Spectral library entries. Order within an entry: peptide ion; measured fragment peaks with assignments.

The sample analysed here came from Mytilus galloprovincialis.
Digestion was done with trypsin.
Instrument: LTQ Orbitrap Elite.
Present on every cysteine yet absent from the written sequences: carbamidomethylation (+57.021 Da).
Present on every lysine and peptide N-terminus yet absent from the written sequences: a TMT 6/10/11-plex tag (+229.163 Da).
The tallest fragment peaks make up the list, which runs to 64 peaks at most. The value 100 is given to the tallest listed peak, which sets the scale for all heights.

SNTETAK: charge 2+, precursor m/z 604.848
#1 "149.459","1"
#2 "173.150","2"
#3 "176.159","2"
#4 "176.265","1"
#5 "186.153","2"
#6 "188.159","6"
#7 "229.167","1"
#8 "230.170","43" (tag ion)
#9 "253.241","75"
#10 "257.255","87"
#11 "259.262","5"
#12 "259.274","85"
#13 "289.208","4" (a1)
#14 "317.202","8" (b1)
#15 "330.271","2"
#16 "349.306","3"
#17 "355.779","1"
#18 "376.276","18" (y1)
#19 "403.250","3" (a2)
#20 "423.270","1"
#21 "429.091","1"
#22 "431.245","6" (b2)
#23 "446.367","1"
#24 "447.313","10" (y2)
#25 "486.966","1"
#26 "504.298","7" (a3)
#27 "512.711","1"
#28 "522.290","1"
#29 "532.293","6" (b3)
#30 "540.716","1"
#31 "542.846","1"
#32 "548.360","16" (y3)
#33 "570.228","1"
#34 "591.752","1"
#35 "595.847","2" (prec-H2O^2)
#36 "617.306","2"
#37 "633.337","5" (a4)
#38 "636.406","1"
#39 "661.335","18" (b4)
#40 "677.403","5" (y4)
#41 "718.355","2"
#42 "734.389","2" (a5)
#43 "744.374","1" (b5-H2O)
#44 "762.382","15" (b5)
#45 "778.450","10" (y5)
#46 "805.422","3" (a6)
#47 "815.404","3" (b6-H2O)
#48 "833.420","10" (b6)
#49 "851.428","5"
#50 "892.491","4" (y6)
#51 "962.505","2"
#52 "979.526","20"
#53 "1007.538","3"
#54 "1010.548","2"
#55 "1016.525","2"
#56 "1032.549","3"
#57 "1033.551","8"
#58 "1034.539","11"
#59 "1036.557","3"
#60 "1037.535","2"
#61 "1050.561","24"
#62 "1051.563","100"
#63 "1053.567","26"
#64 "1208.688","15" (prec)
Assignment confidence: 99%

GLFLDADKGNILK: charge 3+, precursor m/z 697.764
#1 "110.071","10"
#2 "120.081","20" (immonium F)
#3 "132.141","3"
#4 "159.091","4"
#5 "186.153","3"
#6 "188.159","5"
#7 "230.170","50" (tag ion)
#8 "245.127","3"
#9 "248.180","4"
#10 "251.247","77"
#11 "253.242","75"
#12 "253.253","7"
#13 "257.255","88"
#14 "259.262","6"
#15 "261.269","100"
#16 "287.192","7" (b1)
#17 "330.270","5"
#18 "349.304","4"
#19 "372.281","7" (a2)
#20 "376.275","21" (y1)
#21 "400.276","9" (b2)
#22 "487.308","19"
#23 "489.359","25" (y2)
#24 "502.280","4"
#25 "519.346","4" (a3)
#26 "547.345","12" (b3)
#27 "588.428","7"
#28 "632.433","3" (a4)
#29 "660.425","5" (b4)
#30 "703.429","4"
#31 "716.481","4" (y4)
#32 "731.430","23"
#33 "773.508","15" (y5)
#34 "775.454","20" (b5)
#35 "802.502","4"
#36 "811.505","3"
#37 "830.492","6"
#38 "844.539","3"
#39 "901.571","8"
#40 "961.518","12" (b7)
#41 "968.076","3"
#42 "973.635","8"
#43 "976.637","4"
#44 "978.548","4"
#45 "1142.942","3"
#46 "1159.695","11"
#47 "1162.705","3"
#48 "1224.498","3"
#49 "1231.003","3"
#50 "1332.695","7"
#51 "1344.708","3"
#52 "1357.574","3"
#53 "1387.795","3"
#54 "1431.851","4" (y9)
#55 "1446.791","3"
#56 "1535.880","3"
#57 "1760.996","3"
#58 "1775.010","10"
#59 "1777.006","15"
#60 "1783.023","3"
#61 "1836.172","3"
#62 "1928.531","3"
#63 "1952.991","3"
#64 "1960.401","3"
Assignment confidence: 99%

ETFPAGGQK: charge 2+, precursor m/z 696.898
#1 "110.070","3"
#2 "136.075","3"
#3 "157.132","2"
#4 "173.149","4"
#5 "188.159","7"
#6 "229.166","3"
#7 "230.170","59" (tag ion)
#8 "248.180","2"
#9 "253.241","93"
#10 "255.248","6"
#11 "255.261","83"
#12 "257.267","6"
#13 "259.274","100"
#14 "310.441","2"
#15 "331.218","9" (a1)
#16 "341.020","2"
#17 "349.304","4"
#18 "359.213","18" (b1)
#19 "376.275","22" (y1)
#20 "381.914","2"
#21 "418.691","2"
#22 "432.266","8" (a2)
#23 "457.773","3"
#24 "460.260","26" (b2)
#25 "468.018","3"
#26 "473.255","5"
#27 "494.608","2"
#28 "500.568","3"
#29 "535.302","4"
#30 "547.164","3"
#31 "561.355","4" (y3)
#32 "563.299","4"
#33 "579.334","25" (a3)
#34 "599.834","3"
#35 "607.326","28" (b3)
#36 "608.499","4"
#37 "618.376","12" (y4)
#38 "630.339","4"
#39 "631.016","3"
#40 "639.417","3"
#41 "652.326","3"
#42 "689.413","12" (y5)
#43 "693.639","3"
#44 "704.379","5" (b4)
#45 "775.415","5" (b5)
#46 "786.465","76" (y6)
#47 "809.363","3"
#48 "832.436","7" (b6)
#49 "844.717","3"
#50 "852.389","12"
#51 "853.805","3"
#52 "889.456","7" (b7)
#53 "924.866","4"
#54 "933.528","14" (y7)
#55 "1030.079","4"
#56 "1034.582","13" (y8)
#57 "1035.516","6"
#58 "1044.433","3"
#59 "1060.575","3"
#60 "1163.615","6"
#61 "1234.670","12"
#62 "1235.660","69"
#63 "1238.660","6"
#64 "1290.795","4"
Assignment confidence: 99%